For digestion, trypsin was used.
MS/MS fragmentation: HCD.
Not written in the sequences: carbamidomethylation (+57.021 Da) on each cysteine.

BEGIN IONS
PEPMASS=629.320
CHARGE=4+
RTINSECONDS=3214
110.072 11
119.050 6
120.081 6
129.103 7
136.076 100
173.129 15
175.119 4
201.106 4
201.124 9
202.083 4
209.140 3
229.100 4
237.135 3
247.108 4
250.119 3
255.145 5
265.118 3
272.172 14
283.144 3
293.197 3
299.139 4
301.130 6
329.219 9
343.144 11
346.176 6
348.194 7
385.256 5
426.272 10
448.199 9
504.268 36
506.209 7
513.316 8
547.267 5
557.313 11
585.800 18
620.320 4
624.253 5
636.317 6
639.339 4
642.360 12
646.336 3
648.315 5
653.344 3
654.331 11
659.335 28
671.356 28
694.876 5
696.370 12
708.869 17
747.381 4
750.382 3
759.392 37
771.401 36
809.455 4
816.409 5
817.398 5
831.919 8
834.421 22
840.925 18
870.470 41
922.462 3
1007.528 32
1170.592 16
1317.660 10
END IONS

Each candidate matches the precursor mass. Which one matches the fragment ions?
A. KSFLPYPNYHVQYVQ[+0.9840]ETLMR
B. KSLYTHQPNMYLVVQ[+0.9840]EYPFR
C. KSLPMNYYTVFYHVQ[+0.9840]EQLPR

C
b and y ions with a match: 2 for A, 3 for B and 22 for C.

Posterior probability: 0.99
Peak annotations: 110.07 [Imm-H], 120.08 [Imm-F], 136.08 [Imm-Y], 173.13 [internal SL-CO], 175.12 [y1], 201.11 [internal PM-CO], 201.12 [internal SL], 209.14 [internal HV-CO], 229.10 [internal PM], 237.14 [internal HV], 247.11 [internal YT-H2O], 255.15 [y2-NH3], 265.12 [internal YT], 272.17 [y2], 301.13 [internal YH], 329.22 [b3], 343.14 [internal PMN], 348.19 [internal TVF], 385.26 [y3], 426.27 [b4], 448.20 [internal FYH], 504.27 [y8++], 506.21 [internal PMNY], 513.32 [y4], 547.27 [y17++++], 557.31 [b5], 585.80 [y9++], 642.36 [y5], 653.34 [b6-H2O], 654.33 [b6-NH3], 659.34 [y10++], 671.36 [b6], 708.87 [y11++], 750.38 [y12-H2O++], 759.39 [y12++], 771.40 [y6], 816.41 [b7-H2O], 817.40 [b7-NH3], 831.92 [y13-H2O++], 834.42 [b7], 840.93 [y13++], 870.47 [y7], 922.46 [y14++], 1007.53 [y8], 1170.59 [y9], 1317.66 [y10]